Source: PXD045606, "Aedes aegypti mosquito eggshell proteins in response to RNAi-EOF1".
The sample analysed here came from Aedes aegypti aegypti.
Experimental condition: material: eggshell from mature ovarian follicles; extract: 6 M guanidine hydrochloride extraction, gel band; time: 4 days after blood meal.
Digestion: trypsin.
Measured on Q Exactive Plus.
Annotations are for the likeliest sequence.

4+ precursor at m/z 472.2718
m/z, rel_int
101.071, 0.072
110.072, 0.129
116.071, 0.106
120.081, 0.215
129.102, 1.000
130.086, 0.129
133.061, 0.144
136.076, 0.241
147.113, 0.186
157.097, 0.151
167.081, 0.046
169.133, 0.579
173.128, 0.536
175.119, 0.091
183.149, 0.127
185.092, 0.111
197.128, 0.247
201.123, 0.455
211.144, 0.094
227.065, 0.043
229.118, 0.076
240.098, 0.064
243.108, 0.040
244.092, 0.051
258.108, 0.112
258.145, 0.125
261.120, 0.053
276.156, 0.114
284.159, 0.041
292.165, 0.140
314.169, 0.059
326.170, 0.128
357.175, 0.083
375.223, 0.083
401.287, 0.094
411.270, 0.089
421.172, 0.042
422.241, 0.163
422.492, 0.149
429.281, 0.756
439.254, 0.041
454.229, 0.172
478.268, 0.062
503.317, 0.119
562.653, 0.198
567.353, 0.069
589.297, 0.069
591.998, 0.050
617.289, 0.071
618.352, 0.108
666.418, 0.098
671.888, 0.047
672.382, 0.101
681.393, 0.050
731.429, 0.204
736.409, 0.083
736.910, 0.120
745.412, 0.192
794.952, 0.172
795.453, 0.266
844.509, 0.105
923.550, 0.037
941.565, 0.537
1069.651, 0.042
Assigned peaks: 147.113 y1 +K; 276.156 y2 +E; 375.223 y3 +V; 503.317 y4 +K; 618.352 y5 +D; 731.429 y6 +L; 844.509 y7 +L; 941.565 y8 +P; 1069.651 y9 +K; 745.412 y12^2 +EQY; 794.952 y13^2 +V; 562.653 y14^3 +P; 422.241 y14^4; 201.123 b2 +IS; 129.102 y1-H2O; 130.086 y1-NH3; 258.145 y2-H2O; 923.550 y8-H2O; 671.888 y11-H2O^2; 672.382 y11-NH3^2; 736.409 y12-H2O^2; 736.910 y12-NH3^2; 173.128 a2; 284.159 int. SPV; 326.170 int. PVE; 357.175 int. VEQ; 421.172 int. EQY; 439.254 int. PLLD; 454.229 int. PVEQ; 617.289 int. PVEQY; 666.418 int. PLLDKV; 101.071 imm. Q; 136.076 imm. Y; 422.492 y14^4 isotope; 795.453 y13^2 isotope
Peptide: ISPVEQYKPLLDKVEK, probability 0.99
Calculated mass: 1885.0561 Da | Precursor error: +1.1 ppm | Cleavages seen: 12 of 15 | Observed mass: 1885.058 Da | Order taken from the database: I1-S2, E5-Y7